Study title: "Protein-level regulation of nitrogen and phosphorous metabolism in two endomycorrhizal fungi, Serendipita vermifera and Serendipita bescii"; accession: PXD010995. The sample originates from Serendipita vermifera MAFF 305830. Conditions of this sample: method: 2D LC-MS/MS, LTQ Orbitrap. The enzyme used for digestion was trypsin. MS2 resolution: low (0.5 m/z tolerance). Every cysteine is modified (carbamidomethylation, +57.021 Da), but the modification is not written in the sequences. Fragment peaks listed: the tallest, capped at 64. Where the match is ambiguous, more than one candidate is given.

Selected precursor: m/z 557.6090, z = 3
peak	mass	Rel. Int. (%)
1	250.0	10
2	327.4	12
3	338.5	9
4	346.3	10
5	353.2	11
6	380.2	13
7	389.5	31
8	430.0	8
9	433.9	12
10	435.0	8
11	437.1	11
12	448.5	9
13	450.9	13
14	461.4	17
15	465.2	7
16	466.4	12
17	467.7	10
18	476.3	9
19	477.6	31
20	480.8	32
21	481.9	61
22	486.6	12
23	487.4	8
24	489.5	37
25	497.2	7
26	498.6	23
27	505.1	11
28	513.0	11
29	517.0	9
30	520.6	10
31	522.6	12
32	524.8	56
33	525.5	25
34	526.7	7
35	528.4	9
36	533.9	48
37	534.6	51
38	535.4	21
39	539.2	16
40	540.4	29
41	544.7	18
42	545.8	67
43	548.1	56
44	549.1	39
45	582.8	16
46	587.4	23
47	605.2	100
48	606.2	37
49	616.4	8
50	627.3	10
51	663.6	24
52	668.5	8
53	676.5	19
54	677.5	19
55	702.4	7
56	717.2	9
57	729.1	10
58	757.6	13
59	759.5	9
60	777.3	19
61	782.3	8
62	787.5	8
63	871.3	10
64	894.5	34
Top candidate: IPHSGTTSITAGSDGNR
Certainty: 99%
Lower-ranked matches: none
Formula: C67H111N23O27 | Theoretical neutral mass: 1669.8020 Da | Intensity explained: 38% | Cleavages seen: 6 of 16 | Source protein: SAM domain-containing protein (M408DRAFT_196620, A0A0C2WIF5) | Protein positions: 6-22 | Organism: Serendipita vermifera | Order taken from the database: I1-T7, S8-I9, S13-D14, G15-R17
Ion assignments: y3+ at 346.3; y8++ at 389.5; y10++ at 489.5; b10++ at 498.6; b11-H2O++ at 524.8; b11++ at 533.9; y5+ at 548.1; y6+ at 605.2; y6+ M+1 at 606.2; b14++ at 663.6; y7+ or b7-H2O+ at 676.5; y8+ at 777.3; b9+ at 894.5